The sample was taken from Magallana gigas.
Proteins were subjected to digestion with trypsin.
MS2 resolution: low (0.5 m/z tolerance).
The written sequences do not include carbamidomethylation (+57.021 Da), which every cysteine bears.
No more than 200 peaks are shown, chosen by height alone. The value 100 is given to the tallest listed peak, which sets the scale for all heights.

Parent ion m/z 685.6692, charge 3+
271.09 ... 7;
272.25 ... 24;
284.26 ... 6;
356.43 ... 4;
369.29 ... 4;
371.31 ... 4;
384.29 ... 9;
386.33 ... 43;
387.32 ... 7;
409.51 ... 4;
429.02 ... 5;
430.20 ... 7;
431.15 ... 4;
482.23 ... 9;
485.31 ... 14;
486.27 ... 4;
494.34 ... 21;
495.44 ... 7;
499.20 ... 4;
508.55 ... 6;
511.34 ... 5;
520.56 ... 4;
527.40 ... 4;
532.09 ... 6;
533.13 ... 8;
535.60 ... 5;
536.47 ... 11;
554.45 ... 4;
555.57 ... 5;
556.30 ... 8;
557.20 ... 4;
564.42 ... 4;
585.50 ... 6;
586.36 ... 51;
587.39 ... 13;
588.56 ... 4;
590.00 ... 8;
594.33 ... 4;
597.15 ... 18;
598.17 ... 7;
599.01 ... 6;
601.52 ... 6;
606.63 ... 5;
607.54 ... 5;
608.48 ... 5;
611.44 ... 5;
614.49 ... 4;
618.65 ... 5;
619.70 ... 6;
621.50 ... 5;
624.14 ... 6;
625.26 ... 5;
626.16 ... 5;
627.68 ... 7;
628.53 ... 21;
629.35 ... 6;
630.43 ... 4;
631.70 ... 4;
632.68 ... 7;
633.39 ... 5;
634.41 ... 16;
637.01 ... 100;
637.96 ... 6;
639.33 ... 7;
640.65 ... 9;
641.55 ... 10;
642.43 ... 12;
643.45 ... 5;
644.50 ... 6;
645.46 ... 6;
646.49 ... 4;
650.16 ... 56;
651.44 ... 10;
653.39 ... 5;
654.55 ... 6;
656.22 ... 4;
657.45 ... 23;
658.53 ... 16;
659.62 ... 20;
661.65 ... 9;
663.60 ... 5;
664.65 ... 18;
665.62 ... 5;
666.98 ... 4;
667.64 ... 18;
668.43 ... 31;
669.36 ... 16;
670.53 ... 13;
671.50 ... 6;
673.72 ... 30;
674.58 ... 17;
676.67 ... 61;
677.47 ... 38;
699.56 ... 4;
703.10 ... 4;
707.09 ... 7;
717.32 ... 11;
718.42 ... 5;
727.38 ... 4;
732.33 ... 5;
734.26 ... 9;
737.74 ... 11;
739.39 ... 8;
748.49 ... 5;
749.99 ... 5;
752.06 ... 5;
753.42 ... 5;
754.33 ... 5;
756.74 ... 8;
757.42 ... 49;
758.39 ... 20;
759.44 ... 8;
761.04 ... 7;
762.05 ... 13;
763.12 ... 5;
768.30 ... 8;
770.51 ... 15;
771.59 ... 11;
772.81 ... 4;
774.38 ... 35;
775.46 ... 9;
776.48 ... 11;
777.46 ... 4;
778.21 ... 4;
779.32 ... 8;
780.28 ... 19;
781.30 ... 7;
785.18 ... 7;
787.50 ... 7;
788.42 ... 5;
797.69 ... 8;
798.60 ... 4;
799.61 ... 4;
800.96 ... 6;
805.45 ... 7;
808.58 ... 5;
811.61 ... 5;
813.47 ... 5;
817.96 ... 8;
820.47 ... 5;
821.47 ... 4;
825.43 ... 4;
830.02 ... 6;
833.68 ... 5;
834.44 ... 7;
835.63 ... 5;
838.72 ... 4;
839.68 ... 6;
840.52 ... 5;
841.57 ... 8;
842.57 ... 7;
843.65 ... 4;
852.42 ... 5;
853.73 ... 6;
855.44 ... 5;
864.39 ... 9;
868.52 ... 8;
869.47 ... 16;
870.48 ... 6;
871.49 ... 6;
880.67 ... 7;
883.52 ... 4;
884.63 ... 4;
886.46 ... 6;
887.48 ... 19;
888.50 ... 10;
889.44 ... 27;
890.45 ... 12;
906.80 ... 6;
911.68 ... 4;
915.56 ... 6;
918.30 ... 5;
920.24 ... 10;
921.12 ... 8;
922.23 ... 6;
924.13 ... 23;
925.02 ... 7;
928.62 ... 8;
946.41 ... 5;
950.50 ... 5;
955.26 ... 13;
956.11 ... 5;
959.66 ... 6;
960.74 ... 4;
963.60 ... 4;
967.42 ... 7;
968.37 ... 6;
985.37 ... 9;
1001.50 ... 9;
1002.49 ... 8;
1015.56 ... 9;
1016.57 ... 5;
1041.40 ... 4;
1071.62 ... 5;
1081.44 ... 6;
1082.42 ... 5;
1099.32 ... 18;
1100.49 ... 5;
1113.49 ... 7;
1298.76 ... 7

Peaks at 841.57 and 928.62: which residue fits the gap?
Peak-to-peak difference 87.05; matches serine (S), residue mass 87.03.

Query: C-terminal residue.
Lysine, written K.

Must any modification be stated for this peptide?
The answer is no.

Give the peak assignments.
284.26: y2
494.34: y4
657.45: y5
770.51: y6
841.57: y7
928.62: y8
1015.56: y9
1298.76: y12
650.16: y12²⁺
924.13: y17²⁺
482.23: b5
757.42: b7
955.26: b18²⁺
637.01: b18³⁺
495.44: y4 iso1
758.39: b7 iso1
1016.57: y9 iso1

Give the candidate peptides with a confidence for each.
HASADFQPGESSALYPLHK (prob. 99%)